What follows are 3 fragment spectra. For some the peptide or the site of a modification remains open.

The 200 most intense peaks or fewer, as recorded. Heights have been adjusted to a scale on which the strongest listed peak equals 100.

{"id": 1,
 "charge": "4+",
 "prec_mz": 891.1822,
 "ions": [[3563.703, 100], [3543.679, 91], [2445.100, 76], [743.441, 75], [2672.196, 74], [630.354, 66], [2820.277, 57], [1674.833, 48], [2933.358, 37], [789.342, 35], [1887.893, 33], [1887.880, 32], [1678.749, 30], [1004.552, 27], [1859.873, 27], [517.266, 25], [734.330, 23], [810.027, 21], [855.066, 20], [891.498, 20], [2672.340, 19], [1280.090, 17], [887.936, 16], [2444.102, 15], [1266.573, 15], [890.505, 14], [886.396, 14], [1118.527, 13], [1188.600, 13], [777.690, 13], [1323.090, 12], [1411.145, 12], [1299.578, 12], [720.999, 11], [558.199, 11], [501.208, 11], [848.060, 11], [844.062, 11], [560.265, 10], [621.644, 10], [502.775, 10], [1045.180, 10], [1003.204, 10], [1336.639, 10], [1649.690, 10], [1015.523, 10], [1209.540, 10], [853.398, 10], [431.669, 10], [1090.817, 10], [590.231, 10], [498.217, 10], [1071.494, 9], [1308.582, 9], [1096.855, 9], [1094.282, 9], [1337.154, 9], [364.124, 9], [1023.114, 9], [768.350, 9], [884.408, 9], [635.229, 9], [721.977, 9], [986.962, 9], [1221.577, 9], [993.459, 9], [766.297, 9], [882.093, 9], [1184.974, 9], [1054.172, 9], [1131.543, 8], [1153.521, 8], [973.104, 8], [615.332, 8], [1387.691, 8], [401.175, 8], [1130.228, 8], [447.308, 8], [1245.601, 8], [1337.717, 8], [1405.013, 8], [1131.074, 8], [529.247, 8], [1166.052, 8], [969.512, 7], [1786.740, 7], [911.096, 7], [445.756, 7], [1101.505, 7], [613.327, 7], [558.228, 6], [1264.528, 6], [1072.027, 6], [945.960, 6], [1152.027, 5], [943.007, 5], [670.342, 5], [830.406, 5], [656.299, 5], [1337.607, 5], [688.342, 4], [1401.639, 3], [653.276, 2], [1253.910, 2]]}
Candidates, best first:
1) M[+15.9949]T[-18.0106]IAGTTDTPTDVTHHPIPSEEDINFILNEVR | 0.10
2) M[+15.9949]TIAGT[-18.0106]TDTPTDVTHHPIPSEEDINFILNEVR | 0.10
3) M[+15.9949]TIAGTT[-18.0106]DTPTDVTHHPIPSEEDINFILNEVR | 0.10
4) M[+15.9949]TIAGTTD[-18.0106]TPTDVTHHPIPSEEDINFILNEVR | 0.05
The peaks do not settle the modification site.
Peak identities under the best match:
2445.10  b23
743.44  y6
2672.20  b25
630.35  y5
1674.83  y14
789.34  b8
1887.89  b18
1004.55  y8
517.27  y4
734.33  b21+++
2672.34  y23
502.78  y8++
853.40  b24+++
1096.86  b30+++
445.76  y7++
613.33  y5-NH3
943.01  y16++
656.30  b7-H2O
1401.64  b26-NH3++

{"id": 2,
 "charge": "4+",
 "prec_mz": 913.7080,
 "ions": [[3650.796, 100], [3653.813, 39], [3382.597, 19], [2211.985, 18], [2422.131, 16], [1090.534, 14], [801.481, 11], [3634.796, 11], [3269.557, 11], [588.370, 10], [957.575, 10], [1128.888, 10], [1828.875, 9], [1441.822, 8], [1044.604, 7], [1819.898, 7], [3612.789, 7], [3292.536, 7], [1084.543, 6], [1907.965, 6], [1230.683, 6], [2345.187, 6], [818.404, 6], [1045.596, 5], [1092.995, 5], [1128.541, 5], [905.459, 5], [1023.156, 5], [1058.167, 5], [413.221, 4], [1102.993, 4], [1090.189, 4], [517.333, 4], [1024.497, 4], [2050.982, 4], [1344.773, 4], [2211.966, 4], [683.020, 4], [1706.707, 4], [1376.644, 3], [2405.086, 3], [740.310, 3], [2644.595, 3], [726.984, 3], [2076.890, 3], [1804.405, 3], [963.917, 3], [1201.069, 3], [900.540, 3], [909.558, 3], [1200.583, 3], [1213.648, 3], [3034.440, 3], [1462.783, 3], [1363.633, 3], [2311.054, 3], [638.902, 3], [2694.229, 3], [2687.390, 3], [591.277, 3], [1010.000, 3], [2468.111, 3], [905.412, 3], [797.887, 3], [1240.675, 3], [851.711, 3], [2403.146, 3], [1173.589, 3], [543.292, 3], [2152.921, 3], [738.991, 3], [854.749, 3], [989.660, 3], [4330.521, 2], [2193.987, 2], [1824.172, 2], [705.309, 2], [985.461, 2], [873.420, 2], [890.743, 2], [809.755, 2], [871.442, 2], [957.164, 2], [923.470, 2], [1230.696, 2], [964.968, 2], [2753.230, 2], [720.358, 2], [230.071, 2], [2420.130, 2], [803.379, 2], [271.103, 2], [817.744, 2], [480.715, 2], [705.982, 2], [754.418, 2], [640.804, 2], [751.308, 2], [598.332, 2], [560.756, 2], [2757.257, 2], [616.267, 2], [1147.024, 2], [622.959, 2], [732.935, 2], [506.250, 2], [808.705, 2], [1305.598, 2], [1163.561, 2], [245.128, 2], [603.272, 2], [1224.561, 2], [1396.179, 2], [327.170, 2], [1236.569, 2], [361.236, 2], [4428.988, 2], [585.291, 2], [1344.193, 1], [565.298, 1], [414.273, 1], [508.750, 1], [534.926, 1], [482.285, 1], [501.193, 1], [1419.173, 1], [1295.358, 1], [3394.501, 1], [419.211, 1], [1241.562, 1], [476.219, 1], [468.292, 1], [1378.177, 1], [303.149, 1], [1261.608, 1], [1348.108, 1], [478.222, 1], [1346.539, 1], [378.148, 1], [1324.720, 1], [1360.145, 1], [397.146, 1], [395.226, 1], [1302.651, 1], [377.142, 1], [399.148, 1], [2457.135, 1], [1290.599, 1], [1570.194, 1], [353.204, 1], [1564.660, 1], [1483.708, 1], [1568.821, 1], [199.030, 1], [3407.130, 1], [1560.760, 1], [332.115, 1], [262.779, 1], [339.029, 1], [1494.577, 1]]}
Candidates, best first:
1) LGVNPTSC[+57.0215]HGWVLGEHGDSSVPIWSGVNVAGVTLK with a sodium ion in place of a proton (+21.982 Da); the site is not settled | 0.40
Peak identities:
3382.60  y32
2211.99  b21
2422.13  b23
801.48  y8
588.37  y6
957.58  y10
1044.60  y11
1907.97  y19
1230.68  y12
1090.19  y31+++
517.33  y5
1376.64  b26++
2405.09  b23-NH3
900.54  y9
1213.65  y12-NH3
2193.99  b21-H2O
565.30  b6-NH3
1348.11  b25++
1290.60  b12-H2O
1483.71  y28-NH3++

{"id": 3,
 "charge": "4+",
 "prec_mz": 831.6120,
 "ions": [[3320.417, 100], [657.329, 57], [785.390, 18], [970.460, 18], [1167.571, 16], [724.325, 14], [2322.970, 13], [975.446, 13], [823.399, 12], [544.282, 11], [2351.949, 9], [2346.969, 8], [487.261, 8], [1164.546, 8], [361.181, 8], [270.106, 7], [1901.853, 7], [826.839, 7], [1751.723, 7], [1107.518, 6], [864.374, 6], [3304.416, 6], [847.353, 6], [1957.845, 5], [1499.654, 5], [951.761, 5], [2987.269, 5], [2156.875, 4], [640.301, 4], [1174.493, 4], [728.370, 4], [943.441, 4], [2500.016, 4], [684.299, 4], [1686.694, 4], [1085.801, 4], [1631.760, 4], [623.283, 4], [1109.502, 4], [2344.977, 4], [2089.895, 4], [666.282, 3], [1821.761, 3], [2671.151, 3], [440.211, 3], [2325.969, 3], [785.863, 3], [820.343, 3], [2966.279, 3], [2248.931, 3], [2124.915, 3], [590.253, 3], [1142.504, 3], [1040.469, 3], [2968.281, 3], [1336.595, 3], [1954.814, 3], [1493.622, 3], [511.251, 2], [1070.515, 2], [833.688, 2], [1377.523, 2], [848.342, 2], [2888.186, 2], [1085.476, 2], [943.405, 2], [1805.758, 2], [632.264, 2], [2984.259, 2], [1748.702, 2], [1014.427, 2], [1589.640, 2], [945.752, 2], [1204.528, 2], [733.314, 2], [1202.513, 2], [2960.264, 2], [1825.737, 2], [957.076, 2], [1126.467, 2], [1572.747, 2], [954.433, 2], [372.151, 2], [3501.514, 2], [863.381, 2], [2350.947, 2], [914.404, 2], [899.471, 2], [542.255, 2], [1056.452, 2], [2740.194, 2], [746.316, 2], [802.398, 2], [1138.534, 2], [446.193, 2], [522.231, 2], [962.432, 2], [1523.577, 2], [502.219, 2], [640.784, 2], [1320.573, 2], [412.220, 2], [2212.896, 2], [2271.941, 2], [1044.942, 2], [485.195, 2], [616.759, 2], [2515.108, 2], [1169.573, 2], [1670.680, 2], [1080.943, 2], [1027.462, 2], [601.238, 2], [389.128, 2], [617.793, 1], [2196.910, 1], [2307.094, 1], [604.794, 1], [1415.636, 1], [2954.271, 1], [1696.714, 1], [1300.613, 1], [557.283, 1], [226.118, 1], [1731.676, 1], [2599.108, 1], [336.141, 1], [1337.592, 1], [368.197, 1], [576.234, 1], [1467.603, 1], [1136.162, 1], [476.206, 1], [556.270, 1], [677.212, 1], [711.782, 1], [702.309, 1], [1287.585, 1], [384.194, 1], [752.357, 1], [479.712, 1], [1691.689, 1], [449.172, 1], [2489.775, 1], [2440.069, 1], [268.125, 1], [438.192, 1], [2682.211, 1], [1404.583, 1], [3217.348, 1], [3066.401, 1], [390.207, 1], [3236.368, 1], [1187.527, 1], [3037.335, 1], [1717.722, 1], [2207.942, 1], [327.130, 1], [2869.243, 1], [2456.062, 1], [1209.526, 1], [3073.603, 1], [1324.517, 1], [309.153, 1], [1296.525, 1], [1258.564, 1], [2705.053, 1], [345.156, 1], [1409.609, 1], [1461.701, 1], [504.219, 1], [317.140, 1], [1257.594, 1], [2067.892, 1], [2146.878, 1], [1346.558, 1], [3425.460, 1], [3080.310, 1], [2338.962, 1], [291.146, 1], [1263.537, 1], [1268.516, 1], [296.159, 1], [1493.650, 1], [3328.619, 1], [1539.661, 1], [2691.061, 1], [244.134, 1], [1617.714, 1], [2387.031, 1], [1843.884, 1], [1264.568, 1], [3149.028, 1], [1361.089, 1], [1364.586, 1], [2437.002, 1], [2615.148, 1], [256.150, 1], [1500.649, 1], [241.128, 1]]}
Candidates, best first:
1) RWEC[+57.0215]TNKPC[+57.0215]MGAC[+57.0215]VAYGDGHFVTFDGER picked at isotope +3 | 0.99
Explained intensity: 39%
Cleavages seen: 20 of 27
Protein match: Mucin-2 (Muc5b, E9Q5I3)
Peak identities:
3320.42  precursor
970.46  y8
724.33  y6
2322.97  a20
975.45  b7
823.40  y7
2351.95  b20 13C
1164.55  y10
361.18  y3
1107.52  y9
847.35  b6
1957.85  y18
1499.65  y13
2156.88  b18
640.30  y11++
623.28  y5
1821.76  b15
2671.15  y24-H2O
785.86  y14++
2248.93  y20
1336.60  y12
632.26  b4
733.31  b5
2960.26  b25
863.38  y23+++
2350.95  b20
746.32  b12++
446.19  y12+++
1044.94  y19++
616.76  b9++
2196.91  b19-NH3
1337.59  y12 13C
476.21  y4
479.71  b7-NH3++
2456.06  y22-H2O
1346.56  b10-NH3
1500.65  y13 13C

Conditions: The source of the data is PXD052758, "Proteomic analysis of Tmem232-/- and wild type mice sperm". Sample origin: Mus musculus. The proteins were cleaved with trypsin. Instrument: timsTOF Pro. The software merged each recognised isotope cluster into one peak at charge 1.